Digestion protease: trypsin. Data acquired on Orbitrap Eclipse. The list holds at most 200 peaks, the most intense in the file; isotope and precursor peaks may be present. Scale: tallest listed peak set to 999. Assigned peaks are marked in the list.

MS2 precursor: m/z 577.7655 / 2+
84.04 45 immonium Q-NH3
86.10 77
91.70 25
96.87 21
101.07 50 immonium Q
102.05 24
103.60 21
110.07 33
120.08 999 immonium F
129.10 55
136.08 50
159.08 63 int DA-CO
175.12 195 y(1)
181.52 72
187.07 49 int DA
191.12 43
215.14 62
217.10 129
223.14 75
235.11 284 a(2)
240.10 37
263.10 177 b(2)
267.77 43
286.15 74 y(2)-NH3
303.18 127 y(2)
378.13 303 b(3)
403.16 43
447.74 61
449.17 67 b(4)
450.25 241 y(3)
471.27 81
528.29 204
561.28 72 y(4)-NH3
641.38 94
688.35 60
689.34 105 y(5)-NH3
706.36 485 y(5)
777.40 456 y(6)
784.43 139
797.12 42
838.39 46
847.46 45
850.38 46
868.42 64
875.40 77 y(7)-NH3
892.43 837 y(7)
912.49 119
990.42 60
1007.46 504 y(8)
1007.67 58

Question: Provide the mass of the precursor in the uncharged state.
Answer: 1153.516 Da, the result of (m/z minus 1.00728) times 2.

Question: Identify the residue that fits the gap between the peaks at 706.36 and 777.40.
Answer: The residue matching the gap of 71.04 is alanine (A), residue mass 71.04.

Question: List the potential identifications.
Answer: FDDAQQFQR, probability 99%

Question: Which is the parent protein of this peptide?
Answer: Small ribosomal subunit protein mS29 (TGME49_310118, S8GCU6), residues 454 to 462.